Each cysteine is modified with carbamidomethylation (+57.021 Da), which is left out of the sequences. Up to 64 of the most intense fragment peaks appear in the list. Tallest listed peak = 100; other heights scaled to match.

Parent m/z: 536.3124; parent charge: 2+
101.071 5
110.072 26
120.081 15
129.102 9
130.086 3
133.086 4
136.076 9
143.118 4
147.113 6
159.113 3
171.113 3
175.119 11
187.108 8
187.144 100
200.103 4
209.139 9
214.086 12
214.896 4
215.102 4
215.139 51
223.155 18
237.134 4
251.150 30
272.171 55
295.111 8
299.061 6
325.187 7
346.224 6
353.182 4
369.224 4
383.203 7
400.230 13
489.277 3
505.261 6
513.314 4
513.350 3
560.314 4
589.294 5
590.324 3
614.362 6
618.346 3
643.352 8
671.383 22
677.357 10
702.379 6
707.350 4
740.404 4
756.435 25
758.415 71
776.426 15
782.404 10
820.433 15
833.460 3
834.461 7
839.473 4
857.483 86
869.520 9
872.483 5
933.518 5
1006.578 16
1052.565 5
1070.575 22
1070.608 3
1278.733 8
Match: TIVSGTLPQR
Confidence: 98%
Other possibilities: n/a
Error: +1.7 ppm; Cleavages seen: 7 of 9; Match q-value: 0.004; Protein: Fatty acid synthase (FASN, P49327); Position in protein: 2078-2087; Organism: Homo sapiens; Neutral mass: 1070.610 Da; Peptide ends: one end was not made by the enzyme; Stretches of unproven order: T1-I2, P8-Q9
Ions assigned: imm Q (101.071) | int VS-CO (159.113) | y1 (175.119) | int VS (187.108) | a2 (187.144) | b2 (215.139) | y3-NH3 (383.203) | y3 (400.230) | y4 (513.314) | y5 (614.362) | y6 (671.383) | y7-H2O (740.404) | y7 (758.415) | y8-H2O (839.473) | y8 (857.483)

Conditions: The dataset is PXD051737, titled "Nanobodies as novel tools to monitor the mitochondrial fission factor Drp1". Sample source (organism): Homo sapiens. Sample details: strain: U2OS; material: cell lysate pull-down (bound fraction); extract: nanotrap immunoprecipitation. Peptides were generated by digestion with trypsin. Which instrument? Q Exactive HF. Note that fragments of known charge are reported as if singly charged.